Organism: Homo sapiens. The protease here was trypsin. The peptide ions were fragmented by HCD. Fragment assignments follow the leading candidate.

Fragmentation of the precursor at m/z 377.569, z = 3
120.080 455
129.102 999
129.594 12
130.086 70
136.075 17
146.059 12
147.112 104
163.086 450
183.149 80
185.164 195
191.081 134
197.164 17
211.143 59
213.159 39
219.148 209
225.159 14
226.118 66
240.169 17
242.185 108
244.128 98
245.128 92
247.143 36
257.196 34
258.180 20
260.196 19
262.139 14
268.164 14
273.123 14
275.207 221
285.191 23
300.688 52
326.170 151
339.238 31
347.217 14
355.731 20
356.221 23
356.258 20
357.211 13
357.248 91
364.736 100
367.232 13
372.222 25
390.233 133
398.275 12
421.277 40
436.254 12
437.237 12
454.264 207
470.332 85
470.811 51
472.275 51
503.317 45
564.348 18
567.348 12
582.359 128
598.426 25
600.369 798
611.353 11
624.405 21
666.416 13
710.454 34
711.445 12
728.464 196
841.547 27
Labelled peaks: y(1) = 147.112, y(2) = 275.207, y(3) = 390.233, y(4) = 503.317, y(5) = 600.369, y(5)^2 = 300.688, y(6) = 728.464, y(6)^2 = 364.736, y(7) = 841.547, y(7)^2 = 421.277, y(8)^2 = 470.811, b(1) = 191.081, y(1)-H2O = 129.102, y(1)-NH3 = 130.086, y(2)-H2O = 257.196, y(2)-NH3 = 258.180, y(2)-NH3^2 = 129.594, y(3)-H2O = 372.222, y(5)-H2O = 582.359, y(6)-H2O = 710.454, y(6)-H2O^2 = 355.731, y(6)-NH3^2 = 356.221, b(5)-NH3 = 611.353, a(1) = 163.086, internal-PI-CO = 183.149, internal-VI-CO = 185.164, internal-PI = 211.143, internal-VI = 213.159, internal-IK = 242.185, internal-DK = 244.128, internal-PID = 326.170, internal-IKP = 339.238, internal-IDK = 357.211, internal-KPID = 454.264, immonium F = 120.080
Hits:
#1 (carb)-FVIKPIDKK: almost certain
Theoretical neutral mass: 1129.6859 Da
Bond coverage: 8 of 8
Neutral mass: 1129.685 Da
Order not shown by the fragments: none